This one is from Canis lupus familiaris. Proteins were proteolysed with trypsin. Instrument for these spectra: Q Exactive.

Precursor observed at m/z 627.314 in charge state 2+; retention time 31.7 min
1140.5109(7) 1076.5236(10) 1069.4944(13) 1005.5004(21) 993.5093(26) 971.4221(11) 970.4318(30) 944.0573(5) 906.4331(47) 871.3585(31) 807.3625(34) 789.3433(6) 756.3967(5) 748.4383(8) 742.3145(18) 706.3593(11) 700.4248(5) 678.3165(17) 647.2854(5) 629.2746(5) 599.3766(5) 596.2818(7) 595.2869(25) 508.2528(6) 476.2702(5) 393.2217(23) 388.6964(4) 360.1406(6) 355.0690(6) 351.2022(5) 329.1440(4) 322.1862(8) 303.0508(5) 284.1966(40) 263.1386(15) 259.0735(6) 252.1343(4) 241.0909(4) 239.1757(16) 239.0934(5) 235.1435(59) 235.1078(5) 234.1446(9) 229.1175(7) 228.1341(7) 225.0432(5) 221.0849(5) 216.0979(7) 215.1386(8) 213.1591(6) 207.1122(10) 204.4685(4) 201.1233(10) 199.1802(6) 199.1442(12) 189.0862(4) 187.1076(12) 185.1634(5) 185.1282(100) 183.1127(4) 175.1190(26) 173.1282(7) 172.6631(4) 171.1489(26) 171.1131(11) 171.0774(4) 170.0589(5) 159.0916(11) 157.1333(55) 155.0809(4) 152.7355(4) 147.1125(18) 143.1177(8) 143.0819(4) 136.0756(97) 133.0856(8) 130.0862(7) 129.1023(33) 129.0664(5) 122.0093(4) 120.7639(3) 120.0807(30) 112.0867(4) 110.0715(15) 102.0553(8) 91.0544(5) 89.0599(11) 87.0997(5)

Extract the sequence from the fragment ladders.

Precursor m/z 627.314, charge 2+, neutral mass 1252.613 Da.

y ions, from the C-terminus, starting at water plus a proton (19.018):
y1 175.1190: +156.1012 = R
y2 322.1862: +147.0672 = F
y3 393.2217: +71.0355 = A
y4 508.2528: +115.0311 = D
y5 595.2869: +87.0341 = S
y6 742.3145: +147.0276 = M(+15.99)
y7 871.3585: +129.0440 = E
y8 970.4318: +99.0733 = V
y9 1069.4944: +99.0626 = V
From the last y ion up to MH+: 184.13 = a gap that fits A + L/I (order open)

From a start of one proton (1.007), the b ions read from the N-terminal end:
b2 185.1282: +184.1209 = a gap that fits A + L/I (order open)
b3 284.1966: +99.0684 = V

That gives <184.1209>VVEM[+15.9949]SDAFR; these steps do not settle the rest.

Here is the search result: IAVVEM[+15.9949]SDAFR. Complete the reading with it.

Gap 184.1209 -> IA (184.121)
Whole peptide: calculated 1252.612 Da, measured 1252.613.

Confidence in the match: 0.99
What each peak is:
mz,ion
102.06,imm(E)
112.09,imm(R-NH3)
120.08,imm(F)
157.13,a2
175.12,y1
185.13,b2
284.20,b3
322.19,y2
393.22,y3
508.25,y4
595.29,y5
678.32,y6-CH4SO
742.31,y6
807.36,y7-CH4SO
871.36,y7
906.43,y8-CH4SO
970.43,y8
1005.50,y9-CH4SO
1069.49,y9